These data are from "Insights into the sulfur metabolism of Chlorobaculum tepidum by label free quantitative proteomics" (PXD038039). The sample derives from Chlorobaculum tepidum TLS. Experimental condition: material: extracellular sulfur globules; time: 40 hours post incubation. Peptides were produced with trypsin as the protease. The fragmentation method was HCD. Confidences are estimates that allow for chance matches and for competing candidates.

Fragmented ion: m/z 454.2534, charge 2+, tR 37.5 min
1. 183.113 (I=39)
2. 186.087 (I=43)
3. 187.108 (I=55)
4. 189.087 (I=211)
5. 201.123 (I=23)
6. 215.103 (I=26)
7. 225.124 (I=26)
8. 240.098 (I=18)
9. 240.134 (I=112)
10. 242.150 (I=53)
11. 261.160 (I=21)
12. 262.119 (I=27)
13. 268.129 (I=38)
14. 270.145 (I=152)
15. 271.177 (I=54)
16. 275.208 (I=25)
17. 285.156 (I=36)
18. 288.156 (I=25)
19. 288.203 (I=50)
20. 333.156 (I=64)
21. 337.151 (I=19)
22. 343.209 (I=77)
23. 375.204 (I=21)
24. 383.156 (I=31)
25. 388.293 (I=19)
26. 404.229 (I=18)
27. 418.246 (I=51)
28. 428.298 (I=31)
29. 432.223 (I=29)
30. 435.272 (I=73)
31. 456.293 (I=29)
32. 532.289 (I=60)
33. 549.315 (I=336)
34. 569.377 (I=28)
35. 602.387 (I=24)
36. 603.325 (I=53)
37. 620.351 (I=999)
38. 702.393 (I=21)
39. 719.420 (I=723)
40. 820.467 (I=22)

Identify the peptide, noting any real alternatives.
- STVANFLR, probability 99%

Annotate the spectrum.
620.351 = y_5, 719.420 = y_6, 549.315 = y_4, 189.087 = b_2, 270.145 = b_3-H2O, 435.272 = y_3, 333.156 = internal-ANF, 532.289 = y_4-NH3, 271.177 = y_2-NH3, 603.325 = y_5-NH3, 418.246 = y_3-NH3, 288.203 = y_2, 186.087 = internal-AN, 183.113 = internal-TV-H2O, 285.156 = internal-VAN, 432.223 = internal-VANF, 262.119 = internal-NF, 288.156 = b_3, 201.123 = internal-TV, 820.467 = y_7, 702.393 = y_6-NH3, 375.204 = internal-NFL, 261.160 = internal-FL

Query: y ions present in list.
y2, y3, y4, y5, y6 and y7.

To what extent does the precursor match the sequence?
Since the calculated m/z is 454.2534, the error works out to -0.1 ppm.

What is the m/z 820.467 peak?
m/z 820.467 is due to y_7, that is, the last 7 residues (TVANFLR), charge 1+.

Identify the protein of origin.
Partitioning protein, ParB family (CT1851, Q8KBD7), residues 164 to 171.